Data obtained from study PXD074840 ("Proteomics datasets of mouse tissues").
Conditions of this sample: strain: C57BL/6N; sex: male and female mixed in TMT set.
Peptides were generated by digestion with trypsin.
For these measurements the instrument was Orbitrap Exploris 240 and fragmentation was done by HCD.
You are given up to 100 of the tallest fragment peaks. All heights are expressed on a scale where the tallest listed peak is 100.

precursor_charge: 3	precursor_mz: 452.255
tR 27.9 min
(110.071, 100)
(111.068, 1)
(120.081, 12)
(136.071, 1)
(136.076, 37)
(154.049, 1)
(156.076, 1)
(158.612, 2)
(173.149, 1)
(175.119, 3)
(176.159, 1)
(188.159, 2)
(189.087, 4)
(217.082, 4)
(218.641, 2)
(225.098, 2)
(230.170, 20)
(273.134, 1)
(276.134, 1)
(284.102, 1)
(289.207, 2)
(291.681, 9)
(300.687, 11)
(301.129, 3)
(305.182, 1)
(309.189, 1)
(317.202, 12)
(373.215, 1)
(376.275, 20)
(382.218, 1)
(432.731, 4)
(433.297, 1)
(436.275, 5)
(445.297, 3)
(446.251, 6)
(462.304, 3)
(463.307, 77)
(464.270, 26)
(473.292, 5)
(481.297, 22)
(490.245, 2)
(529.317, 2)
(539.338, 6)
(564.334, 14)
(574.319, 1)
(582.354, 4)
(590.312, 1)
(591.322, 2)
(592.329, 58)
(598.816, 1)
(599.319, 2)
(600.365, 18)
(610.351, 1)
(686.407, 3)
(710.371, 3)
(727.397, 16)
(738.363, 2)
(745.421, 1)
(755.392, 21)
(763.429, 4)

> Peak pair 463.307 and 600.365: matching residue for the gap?
That is a gap of 137.058, so it matches histidine (H) (residue mass 137.059).

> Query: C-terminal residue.
K (lysine).

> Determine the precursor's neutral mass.
The calculation (m/z − 1.00728) × 3 returns 1353.743 Da.

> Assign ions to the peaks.
H immonium 110.071; F immonium 120.081; Y immonium 136.076; HS internal 225.098; whole tag 230.170; YH-CO internal 273.134; FQ internal 276.134; a1 289.207; y3-H2O(2+) 291.681; y3(2+) 300.687; YH internal 301.129; b1 317.202; y4-H2O(2+) 373.215; y1 376.275; y4(2+) 382.218; a2 436.275; y2-H2O 445.297; y5(2+) 446.251; y2 463.307; b2 464.270; b6(2+) 490.245; a3 564.334; b3-H2O 574.319; y3-H2O 582.354; b3 592.329; y3 600.365; a4 727.397; b4-NH3 738.363; y4-H2O 745.421; b4 755.392; y4 763.429

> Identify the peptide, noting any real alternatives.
{"[TMT6plex]-SFQYHSK[TMT6plex]": 0.99}